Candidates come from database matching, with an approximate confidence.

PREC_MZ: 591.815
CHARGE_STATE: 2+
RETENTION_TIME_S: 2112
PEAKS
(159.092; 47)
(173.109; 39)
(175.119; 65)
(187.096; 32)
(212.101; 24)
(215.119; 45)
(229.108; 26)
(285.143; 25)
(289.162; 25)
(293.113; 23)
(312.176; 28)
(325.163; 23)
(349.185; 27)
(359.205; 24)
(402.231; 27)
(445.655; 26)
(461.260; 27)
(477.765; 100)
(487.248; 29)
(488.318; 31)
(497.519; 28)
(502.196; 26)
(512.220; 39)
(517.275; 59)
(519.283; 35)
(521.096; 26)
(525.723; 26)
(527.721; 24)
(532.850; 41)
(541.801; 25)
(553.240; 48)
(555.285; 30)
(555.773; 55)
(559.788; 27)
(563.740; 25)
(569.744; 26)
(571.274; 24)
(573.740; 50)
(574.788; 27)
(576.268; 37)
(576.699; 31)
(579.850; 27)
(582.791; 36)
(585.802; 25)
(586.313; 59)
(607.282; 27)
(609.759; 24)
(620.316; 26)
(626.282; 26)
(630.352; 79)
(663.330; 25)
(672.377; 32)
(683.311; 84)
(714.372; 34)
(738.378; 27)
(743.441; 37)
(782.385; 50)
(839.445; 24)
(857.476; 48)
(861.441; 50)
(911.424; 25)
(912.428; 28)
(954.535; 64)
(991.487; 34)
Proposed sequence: GGNPNLIDINR
Estimated confidence: very high, 99%
Close rivals: none in contention
Elemental formula: C49H83N17O17
Calculated mass: 1181.6153 Da
Matched intensity: 22%
Bonds covered: 7 of 10
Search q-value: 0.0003
Protein: Bromodomain-containing protein (TGME49_263580, S8F505)
Residues: 214-224
Measured neutral mass: 1181.615 Da
Stretches of unproven order: G1-N3, D8-I9
Interpreted peaks:
m/z 175.119: y1
m/z 289.162: y2
m/z 477.765: y8^2
m/z 517.275: y4
m/z 630.352: y5
m/z 743.441: y6
m/z 857.476: y7
m/z 954.535: y8
m/z 991.487: b10-NH3

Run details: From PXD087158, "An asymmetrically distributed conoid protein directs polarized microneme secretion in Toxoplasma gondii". Species of origin: Toxoplasma gondii ME49. Recorded for this sample: extract: streptavidin enrichment of biotinylated proteins, in-gel tryptic digest. Proteolytic enzyme: trypsin.